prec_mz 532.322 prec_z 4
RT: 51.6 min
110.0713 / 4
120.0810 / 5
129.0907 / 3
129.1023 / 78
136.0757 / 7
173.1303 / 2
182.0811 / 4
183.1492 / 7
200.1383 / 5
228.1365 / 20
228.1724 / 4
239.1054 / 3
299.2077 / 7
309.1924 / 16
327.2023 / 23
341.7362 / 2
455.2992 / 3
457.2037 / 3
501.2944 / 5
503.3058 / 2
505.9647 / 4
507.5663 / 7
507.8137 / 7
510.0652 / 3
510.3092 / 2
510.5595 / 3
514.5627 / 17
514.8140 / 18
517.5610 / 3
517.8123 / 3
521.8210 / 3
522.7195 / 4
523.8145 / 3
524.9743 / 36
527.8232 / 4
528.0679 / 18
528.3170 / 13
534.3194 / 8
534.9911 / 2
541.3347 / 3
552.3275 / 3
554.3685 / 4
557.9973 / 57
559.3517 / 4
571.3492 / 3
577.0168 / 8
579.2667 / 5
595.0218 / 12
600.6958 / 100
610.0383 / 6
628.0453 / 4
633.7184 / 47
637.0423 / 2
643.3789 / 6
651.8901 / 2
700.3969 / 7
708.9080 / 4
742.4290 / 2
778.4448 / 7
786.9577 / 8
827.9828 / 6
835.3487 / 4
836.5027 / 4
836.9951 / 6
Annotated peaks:
  559.35 y5
  651.89 y12++
  708.91 y13++ +N
  505.96 y14+++ +V
  786.96 y15++ +G
  524.97 y15+++
  836.50 y16++ +V
  558.00 y16+++
  600.70 y17+++ +K
  633.72 y18+++ +V
  507.57 y19++++ +K
  228.14 b2 +[+42.0106]-GK
  327.20 b3 +V
  455.30 b4 +K
  554.37 b5 +V
  541.33 y10-NH3++
  643.38 y12-NH3++
  700.40 y13-NH3++
  778.44 y15-NH3++
  827.98 y16-NH3++
  309.19 b3-H2O
  200.14 a2
  299.21 a3
  527.82 precursor-H2O++++
  528.07 precursor-NH3++++
  228.17 int. KV
  120.08 imm F
  507.81 y19++++ isotope
  528.32 precursor-NH3++++ isotope
Leading candidate: [+42.0106]-GKVKVGVNGFGRIGRLVTRA
Estimated confidence: 0.90
Mods: acetylation on the N-terminus | Elemental formula: C94H164N32O24 | Explained intensity: 64% | Cleavages seen: 9 of 19 | Protein: Glyceraldehyde-3-phosphate dehydrogenase (GAPDH, P04406)

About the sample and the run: The study covers Escherichia coli and Homo sapiens. Was there a digestion step? No, the peptides were measured without protease treatment. The measurements used Orbitrap Exploris 480 as the mass spectrometer and HCD for fragmentation.